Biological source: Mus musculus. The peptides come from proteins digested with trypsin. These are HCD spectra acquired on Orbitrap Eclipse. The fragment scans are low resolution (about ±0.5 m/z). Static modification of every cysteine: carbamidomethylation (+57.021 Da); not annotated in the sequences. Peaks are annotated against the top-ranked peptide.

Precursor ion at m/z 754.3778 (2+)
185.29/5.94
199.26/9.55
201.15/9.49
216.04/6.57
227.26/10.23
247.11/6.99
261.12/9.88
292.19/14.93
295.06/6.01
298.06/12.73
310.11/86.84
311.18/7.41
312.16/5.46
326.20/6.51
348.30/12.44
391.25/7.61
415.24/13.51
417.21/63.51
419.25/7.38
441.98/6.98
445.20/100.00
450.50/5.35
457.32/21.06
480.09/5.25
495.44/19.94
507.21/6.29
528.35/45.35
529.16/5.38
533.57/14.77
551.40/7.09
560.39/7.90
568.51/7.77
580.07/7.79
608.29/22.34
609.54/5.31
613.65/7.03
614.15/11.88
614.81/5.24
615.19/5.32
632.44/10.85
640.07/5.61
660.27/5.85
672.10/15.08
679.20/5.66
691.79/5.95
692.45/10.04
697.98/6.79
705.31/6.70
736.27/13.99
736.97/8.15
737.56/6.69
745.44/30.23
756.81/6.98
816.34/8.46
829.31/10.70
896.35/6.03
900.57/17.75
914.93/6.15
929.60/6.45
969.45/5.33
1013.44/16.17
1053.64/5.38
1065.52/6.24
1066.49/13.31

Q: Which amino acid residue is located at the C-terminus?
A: K = lysine.

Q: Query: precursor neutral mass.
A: From (m/z − 1.00728) × 2 we get 1506.741 Da.

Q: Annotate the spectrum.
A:
mz,ion
261.12,y2 +NK
348.30,y3 +S
495.44,y4 +F
608.29,y5 +I
816.34,y7 +HA
929.60,y8 +I
614.15,y10^2+ +HC
419.25,b4
692.45,b6 +CI
829.31,b7 +H
415.24,b7^2+
900.57,b8 +A
1013.44,b9 +I
391.25,a4
551.40,a5
745.44,precursor-H2O^2+

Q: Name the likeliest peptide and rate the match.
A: (-17.03)-QAVHCIHAIFSNK (confidence 0.99)

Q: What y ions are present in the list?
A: y2, y3, y4, y5, y7, y8 and y10.

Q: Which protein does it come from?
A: Sister chromatid cohesion protein PDS5 homolog A (Pds5a, Q6A026), residues 737 to 749.

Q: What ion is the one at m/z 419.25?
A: It is b4 at m/z 419.25: the first 4 residues (QAVH), charge 1+.